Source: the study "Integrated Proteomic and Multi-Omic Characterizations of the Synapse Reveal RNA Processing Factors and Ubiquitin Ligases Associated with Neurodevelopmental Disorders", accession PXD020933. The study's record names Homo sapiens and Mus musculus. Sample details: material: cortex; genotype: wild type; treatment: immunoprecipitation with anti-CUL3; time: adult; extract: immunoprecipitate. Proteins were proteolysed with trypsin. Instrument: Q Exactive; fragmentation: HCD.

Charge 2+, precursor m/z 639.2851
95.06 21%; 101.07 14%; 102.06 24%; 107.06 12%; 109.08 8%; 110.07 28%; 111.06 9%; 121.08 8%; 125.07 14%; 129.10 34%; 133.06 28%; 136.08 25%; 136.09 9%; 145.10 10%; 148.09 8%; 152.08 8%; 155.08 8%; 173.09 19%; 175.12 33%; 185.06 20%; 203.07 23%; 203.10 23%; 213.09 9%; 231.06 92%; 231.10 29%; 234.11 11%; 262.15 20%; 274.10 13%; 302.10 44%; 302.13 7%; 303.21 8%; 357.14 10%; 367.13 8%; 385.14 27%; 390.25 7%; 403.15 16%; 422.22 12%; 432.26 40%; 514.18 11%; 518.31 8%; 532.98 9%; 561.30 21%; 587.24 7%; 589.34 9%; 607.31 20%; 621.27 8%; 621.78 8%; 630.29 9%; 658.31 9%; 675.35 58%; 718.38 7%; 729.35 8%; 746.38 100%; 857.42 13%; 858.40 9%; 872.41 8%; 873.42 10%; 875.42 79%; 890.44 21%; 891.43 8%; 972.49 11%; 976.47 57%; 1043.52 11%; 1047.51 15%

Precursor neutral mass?
Taking the proton mass 1.00728 off the m/z and then multiplying by 2 gives 1276.556 Da.

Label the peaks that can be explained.
175.12 [y1 +R]; 262.15 [y2 +S]; 432.26 [y4 +GL]; 561.30 [y5 +E]; 675.35 [y6 +N]; 746.38 [y7 +A]; 875.42 [y8 +E]; 976.47 [y9 +T]; 1047.51 [y10 +A]; 231.06 [b2 +DD]; 302.10 [b3 +A]; 403.15 [b4 +T]; 658.31 [y6-NH3]; 729.35 [y7-NH3]; 857.42 [y8-H2O]; 858.40 [y8-NH3]; 385.14 [b4-H2O]; 514.18 [b5-H2O]; 203.07 [a2]; 274.10 [a3]; 145.10 [int. AT-CO]; 155.08 [int. AT-H2O]; 173.09 [int. AT]; 203.10 [int. TE-CO]; 213.09 [int. TE-H2O]; 231.10 [int. TE]; 302.13 [int. ATE]; 102.06 [immonium E]

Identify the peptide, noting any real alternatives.
DDATEANEGLSR
Confidence: secure, 99%
Other contenders: none close

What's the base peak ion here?
m/z 746.38 = y7; the last 7 residues (ANEGLSR), charge 1+.

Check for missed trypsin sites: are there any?
None were missed.

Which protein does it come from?
Myosin-10 (MYH10, P35580, Homo sapiens), residues 1908 to 1919; number of other genes with the same peptide: 1.

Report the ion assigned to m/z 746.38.
mz=746.38; ion=y7; description=the last 7 residues (ANEGLSR), charge 1+